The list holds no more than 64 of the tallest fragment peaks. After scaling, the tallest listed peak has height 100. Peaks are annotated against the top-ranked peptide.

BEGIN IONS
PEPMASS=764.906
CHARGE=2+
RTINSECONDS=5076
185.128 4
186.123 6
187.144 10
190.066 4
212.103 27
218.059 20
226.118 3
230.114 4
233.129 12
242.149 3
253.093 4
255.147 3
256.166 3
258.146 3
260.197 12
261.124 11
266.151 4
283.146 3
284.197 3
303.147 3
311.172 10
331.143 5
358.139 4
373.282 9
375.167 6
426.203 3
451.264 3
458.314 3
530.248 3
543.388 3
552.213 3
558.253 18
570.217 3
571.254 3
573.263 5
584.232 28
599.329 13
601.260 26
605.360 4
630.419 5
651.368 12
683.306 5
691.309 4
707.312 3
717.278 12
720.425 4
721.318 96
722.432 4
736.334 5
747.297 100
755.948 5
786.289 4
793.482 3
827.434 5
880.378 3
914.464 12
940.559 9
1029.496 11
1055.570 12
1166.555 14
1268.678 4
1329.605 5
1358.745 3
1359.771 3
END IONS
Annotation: 233.129 (a2) | 260.197 (y2) | 1055.570 (y9) | 261.124 (b2) | 940.559 (y8) | 373.282 (y3) | 375.167 (b3) | 630.419 (y6) | 736.334 (b6) | 1268.678 (y11) | 358.139 (b3-NH3) | 793.482 (y7) | 571.254 (b5-H2O) | 543.388 (y5)
Candidates:
  YPNVDFYSGIILK | 0.99
Molecular formula: C74H109N15O20
Monoisotopic mass: 1527.7973 Da
Bond coverage: 9 of 12
Observed mass: 1527.797 Da
Peptide ends: one end was not made by the enzyme
Residues the ladder does not order: Y1-P2, G9-I10, L12-K13

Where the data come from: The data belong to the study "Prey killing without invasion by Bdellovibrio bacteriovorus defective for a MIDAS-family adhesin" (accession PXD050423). Sample details: organism: Escherichia coli prey with Bdellovibrio bacteriovorus predator; strain: B. bacteriovorus HD100 Δbd0875 on E. coli S17-1; material: empty bdelloplasts enriched by Percoll gradient; genotype: predator deletion of bd0875 (MIDAS adhesin). Protease for the digest: trypsin. Instrument: Q Exactive, HCD.